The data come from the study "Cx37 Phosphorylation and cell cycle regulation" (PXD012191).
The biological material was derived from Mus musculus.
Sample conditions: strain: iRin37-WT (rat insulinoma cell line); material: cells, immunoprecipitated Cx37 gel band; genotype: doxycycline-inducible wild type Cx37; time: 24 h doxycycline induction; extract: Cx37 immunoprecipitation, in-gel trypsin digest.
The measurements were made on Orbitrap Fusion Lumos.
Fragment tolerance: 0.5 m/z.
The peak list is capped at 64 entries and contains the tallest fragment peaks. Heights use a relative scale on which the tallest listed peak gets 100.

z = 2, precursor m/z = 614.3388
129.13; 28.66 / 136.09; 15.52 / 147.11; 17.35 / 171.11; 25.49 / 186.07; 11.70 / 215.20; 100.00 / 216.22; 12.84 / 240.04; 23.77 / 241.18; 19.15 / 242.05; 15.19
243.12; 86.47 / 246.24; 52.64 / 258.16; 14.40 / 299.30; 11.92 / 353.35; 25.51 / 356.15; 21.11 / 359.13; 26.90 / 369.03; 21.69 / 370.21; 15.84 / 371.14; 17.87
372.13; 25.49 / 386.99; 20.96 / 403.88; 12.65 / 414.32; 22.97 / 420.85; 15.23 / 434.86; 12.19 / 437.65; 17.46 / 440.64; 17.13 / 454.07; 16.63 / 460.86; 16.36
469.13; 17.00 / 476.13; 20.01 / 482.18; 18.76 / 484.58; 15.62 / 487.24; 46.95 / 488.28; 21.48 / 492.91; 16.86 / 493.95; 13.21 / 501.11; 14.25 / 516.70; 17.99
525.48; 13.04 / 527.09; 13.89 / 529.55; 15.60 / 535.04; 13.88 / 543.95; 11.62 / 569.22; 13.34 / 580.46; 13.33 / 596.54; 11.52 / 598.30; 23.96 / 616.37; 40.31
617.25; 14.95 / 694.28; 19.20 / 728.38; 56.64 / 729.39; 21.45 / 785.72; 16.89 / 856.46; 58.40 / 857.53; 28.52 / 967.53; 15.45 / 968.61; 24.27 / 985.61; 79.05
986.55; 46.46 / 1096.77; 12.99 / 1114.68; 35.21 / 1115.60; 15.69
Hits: {"AK(+42.01)ELQEQLAR": 0.75, "(+42.01)-AKELQEQLAR": 0.25}
Too few site-determining ions to place the modification firmly.
Peak annotations (best match):
129.13; 28.66 = ? / 136.09; 15.52 = ? / 147.11; 17.35 = ? / 171.11; 25.49 = ? / 186.07; 11.70 = ? / 215.20; 100.00 = ? / 216.22; 12.84 = ? / 240.04; 23.77 = ? / 241.18; 19.15 = ? / 242.05; 15.19 = ?
243.12; 86.47 = ? / 246.24; 52.64 = y2 / 258.16; 14.40 = ? / 299.30; 11.92 = ? / 353.35; 25.51 = ? / 356.15; 21.11 = ? / 359.13; 26.90 = y3 / 369.03; 21.69 = ? / 370.21; 15.84 = ? / 371.14; 17.87 = b3
372.13; 25.49 = ? / 386.99; 20.96 = ? / 403.88; 12.65 = ? / 414.32; 22.97 = ? / 420.85; 15.23 = ? / 434.86; 12.19 = ? / 437.65; 17.46 = ? / 440.64; 17.13 = ? / 454.07; 16.63 = ? / 460.86; 16.36 = ?
469.13; 17.00 = ? / 476.13; 20.01 = ? / 482.18; 18.76 = ? / 484.58; 15.62 = ? / 487.24; 46.95 = y4 / 488.28; 21.48 = ? / 492.91; 16.86 = ? / 493.95; 13.21 = ? / 501.11; 14.25 = ? / 516.70; 17.99 = ?
525.48; 13.04 = ? / 527.09; 13.89 = ? / 529.55; 15.60 = ? / 535.04; 13.88 = ? / 543.95; 11.62 = ? / 569.22; 13.34 = ? / 580.46; 13.33 = ? / 596.54; 11.52 = ? / 598.30; 23.96 = ? / 616.37; 40.31 = y5
617.25; 14.95 = y5+i / 694.28; 19.20 = ? / 728.38; 56.64 = ? / 729.39; 21.45 = ? / 785.72; 16.89 = ? / 856.46; 58.40 = ? / 857.53; 28.52 = y7 / 967.53; 15.45 = ? / 968.61; 24.27 = ? / 985.61; 79.05 = ?
986.55; 46.46 = y8 / 1096.77; 12.99 = ? / 1114.68; 35.21 = ? / 1115.60; 15.69 = ?